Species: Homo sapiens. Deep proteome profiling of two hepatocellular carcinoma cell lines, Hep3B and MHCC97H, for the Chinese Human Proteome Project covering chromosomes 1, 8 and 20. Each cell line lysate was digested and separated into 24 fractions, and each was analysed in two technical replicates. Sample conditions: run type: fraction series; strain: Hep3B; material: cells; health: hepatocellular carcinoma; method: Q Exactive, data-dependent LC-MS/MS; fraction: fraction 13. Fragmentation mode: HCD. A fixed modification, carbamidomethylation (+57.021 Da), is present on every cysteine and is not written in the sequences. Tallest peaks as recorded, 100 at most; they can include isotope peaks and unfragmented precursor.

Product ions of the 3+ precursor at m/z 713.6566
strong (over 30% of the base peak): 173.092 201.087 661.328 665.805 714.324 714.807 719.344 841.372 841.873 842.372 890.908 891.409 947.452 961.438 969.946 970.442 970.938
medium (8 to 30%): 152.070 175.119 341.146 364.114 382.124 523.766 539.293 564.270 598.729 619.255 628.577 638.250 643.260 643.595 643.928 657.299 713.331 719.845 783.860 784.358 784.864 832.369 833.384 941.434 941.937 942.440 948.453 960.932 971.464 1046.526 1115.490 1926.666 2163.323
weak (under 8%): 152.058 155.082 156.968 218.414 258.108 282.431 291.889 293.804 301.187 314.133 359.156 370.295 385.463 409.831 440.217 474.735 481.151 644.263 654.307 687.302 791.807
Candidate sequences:
- AEGTVN[+0.9840]EGRPESDAADHTGPK	90%
Mods: deamidation on N6 | Elemental formula: C86H135N27O37 | Error: -1.5 ppm | Matched intensity: 55% | Bond coverage: 8 of 20 | Source protein: Mitochondrial assembly of ribosomal large subunit protein 1 (MALSU1, Q96EH3) | Residues: 71-91 | Observed mass: 2137.948 Da | Order taken from the database: A1-E2, G8-D16, H17-T18, G19-K21
Peak assignments: int GP (155.08); a2 (173.09); b2 (201.09); b3 (258.11); y3 (301.19); int PES (314.13); b4-H2O (341.15); b4 (359.16); b5-H2O (440.22); y5 (539.29); y14++ (719.34); y14++ iso1 (719.85); y15++ (783.86); y16-H2O++ (832.37); y16++ (841.37); y16++ iso1 (841.87); y16++ iso2 (842.37); y17++ (890.91); y17++ iso1 (891.41); y18++ (941.43); y18++ iso1 (941.94); y18++ iso2 (942.44); y19-H2O++ (960.93); y19-NH3++ (961.44); y19++ (969.95); y19++ iso1 (970.44); y19++ iso2 (970.94)